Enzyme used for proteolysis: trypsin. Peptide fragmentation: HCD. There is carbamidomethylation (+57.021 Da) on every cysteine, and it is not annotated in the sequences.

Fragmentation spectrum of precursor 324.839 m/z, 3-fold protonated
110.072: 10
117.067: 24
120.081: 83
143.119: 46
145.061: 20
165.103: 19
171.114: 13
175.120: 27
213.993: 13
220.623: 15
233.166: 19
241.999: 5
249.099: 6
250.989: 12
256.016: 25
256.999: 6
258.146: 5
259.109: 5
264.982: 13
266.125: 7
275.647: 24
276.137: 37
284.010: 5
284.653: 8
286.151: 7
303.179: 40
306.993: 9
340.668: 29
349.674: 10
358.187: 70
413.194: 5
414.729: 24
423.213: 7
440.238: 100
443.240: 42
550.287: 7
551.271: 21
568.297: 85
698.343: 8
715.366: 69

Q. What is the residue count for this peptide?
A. Residues: 8.

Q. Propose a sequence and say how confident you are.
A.
#1 SGLFQHQR [99%]

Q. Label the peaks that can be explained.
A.
y1: 175.120
y2: 303.179
y3: 440.238
y3++: 220.623
y4: 568.297
y4++: 284.653
y5: 715.366
y5++: 358.187
y6++: 414.729
y7++: 443.240
b2: 145.061
b3: 258.146
y2-NH3: 286.151
y3-NH3: 423.213
y4-H2O: 550.287
y4-NH3: 551.271
y4-NH3++: 276.137
y5-NH3: 698.343
y5-NH3++: 349.674
a2: 117.067
int GL-CO: 143.119
int GL: 171.114
int QH: 266.125
int FQH: 413.194
imm. H: 110.072
imm. F: 120.081